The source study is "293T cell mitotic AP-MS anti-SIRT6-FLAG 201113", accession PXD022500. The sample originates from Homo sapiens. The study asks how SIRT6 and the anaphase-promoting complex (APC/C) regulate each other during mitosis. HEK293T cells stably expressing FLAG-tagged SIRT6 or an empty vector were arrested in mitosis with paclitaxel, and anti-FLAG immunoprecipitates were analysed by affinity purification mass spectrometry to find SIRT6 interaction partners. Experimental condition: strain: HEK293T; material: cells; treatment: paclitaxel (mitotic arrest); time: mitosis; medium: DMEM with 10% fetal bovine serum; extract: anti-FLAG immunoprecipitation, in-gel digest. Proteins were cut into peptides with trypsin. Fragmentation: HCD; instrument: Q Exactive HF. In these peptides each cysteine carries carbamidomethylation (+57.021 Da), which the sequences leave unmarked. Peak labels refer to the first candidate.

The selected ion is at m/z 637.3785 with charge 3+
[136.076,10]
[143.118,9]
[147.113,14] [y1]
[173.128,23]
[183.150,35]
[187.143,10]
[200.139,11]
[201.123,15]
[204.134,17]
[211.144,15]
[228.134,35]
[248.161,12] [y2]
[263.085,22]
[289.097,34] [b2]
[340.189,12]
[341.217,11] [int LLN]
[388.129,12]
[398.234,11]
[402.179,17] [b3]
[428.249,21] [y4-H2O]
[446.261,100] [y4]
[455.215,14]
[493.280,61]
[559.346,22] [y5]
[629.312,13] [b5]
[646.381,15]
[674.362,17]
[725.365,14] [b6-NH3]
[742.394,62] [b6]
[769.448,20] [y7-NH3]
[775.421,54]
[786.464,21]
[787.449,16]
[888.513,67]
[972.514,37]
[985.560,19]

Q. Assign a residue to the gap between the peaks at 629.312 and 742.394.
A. The spacing of 113.082 matches leucine or isoleucine (L/I), whose residue mass is 113.084.

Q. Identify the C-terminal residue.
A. The residue is lysine (K).

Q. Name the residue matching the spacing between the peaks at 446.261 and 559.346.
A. gap=113.085; residue=leucine or isoleucine (L/I); residue mass=113.084

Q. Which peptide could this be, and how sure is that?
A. CQLLNLLLGVQVLPTTK 0.99

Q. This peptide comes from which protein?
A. Dual serine/threonine and tyrosine protein kinase (DSTYK, Q6XUX3), residues 125 to 141.